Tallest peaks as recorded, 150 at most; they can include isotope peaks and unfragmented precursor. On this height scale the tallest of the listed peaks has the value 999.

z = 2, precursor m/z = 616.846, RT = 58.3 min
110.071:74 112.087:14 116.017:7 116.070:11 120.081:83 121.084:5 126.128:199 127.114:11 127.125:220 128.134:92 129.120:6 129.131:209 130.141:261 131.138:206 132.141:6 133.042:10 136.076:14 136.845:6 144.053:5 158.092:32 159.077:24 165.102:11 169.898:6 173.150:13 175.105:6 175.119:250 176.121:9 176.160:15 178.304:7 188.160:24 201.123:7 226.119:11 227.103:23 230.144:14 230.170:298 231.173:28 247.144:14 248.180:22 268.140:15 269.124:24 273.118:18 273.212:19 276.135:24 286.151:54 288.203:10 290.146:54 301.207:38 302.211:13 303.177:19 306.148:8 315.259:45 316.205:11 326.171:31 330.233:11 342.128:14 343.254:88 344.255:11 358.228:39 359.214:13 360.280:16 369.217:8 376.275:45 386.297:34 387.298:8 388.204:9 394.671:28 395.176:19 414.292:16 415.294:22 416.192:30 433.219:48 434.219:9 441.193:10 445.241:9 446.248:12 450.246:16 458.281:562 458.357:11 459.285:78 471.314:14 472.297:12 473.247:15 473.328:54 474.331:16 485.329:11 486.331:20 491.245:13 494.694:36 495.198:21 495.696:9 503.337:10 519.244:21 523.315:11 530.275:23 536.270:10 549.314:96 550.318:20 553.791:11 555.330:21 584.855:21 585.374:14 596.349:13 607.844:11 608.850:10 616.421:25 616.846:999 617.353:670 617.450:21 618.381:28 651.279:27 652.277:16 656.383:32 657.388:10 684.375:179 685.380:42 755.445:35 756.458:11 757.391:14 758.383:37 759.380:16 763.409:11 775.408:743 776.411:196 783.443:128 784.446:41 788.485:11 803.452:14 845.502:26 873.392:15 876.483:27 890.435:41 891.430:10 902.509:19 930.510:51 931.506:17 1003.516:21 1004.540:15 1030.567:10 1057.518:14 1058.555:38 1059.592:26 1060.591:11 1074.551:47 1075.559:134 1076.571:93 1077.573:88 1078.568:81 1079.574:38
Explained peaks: prec^2 at 616.846; y6 at 775.408; prec^2+i at 617.353; b2 at 458.281; cleaved tag at 230.170; tag reporter at 130.141; y1 at 175.119; tag reporter at 127.125; tag reporter at 129.131; tag reporter at 131.138; tag reporter at 126.128; y6+i at 776.411; b4 at 684.375; b5 at 783.443; y4 at 549.314; tag reporter at 128.134; b1 at 343.254; imm(F) at 120.081; b2+i at 459.285; y2-NH3 at 286.151; b6 at 930.510; y3-NH3 at 433.219; a1 at 315.259; b4+i at 685.380; y7 at 890.435; b5+i at 784.446; y6-NH3 at 758.383; a5 at 755.445; y1-NH3 at 158.092; a4 at 656.383; PEV internal at 326.171; cleaved tag+i at 231.173; FQ internal at 276.135; PE internal at 227.103; b3 at 555.330; y4+i at 550.318; y2 at 303.177; b6+i at 931.506; y6-NH3+i at 759.380; y3 at 450.246; DPE internal at 342.128; imm(R-NH3) at 112.087; y6-H2O at 757.391; VF internal at 247.144; b1+i at 344.255; prec-H2O^2 at 607.844; a4+i at 657.388; y3-NH3+i at 434.219; y6^2 at 388.204; y1+i at 176.121; tag reporter+i at 132.141; imm(F)+i at 121.084
Putative peptide: (+229.16)-LDPEVFQR
Est. probability: 99%
Alternatives: n/a
Modified residues: a TMT 6/10/11-plex tag on the N-terminus; Molecular formula: C53[13C]4H90N13[15N]O16; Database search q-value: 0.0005; Residues the ladder does not order: none

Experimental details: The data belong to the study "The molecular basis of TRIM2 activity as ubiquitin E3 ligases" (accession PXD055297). The study covers Homo sapiens and Mus musculus. Experimental condition: method: TMT isobaric labelling, high pH reversed-phase fractionation, nanoLC-MS/MS DDA; fraction: fraction 11. The protease here was trypsin. Tandem mass spectra were obtained by HCD.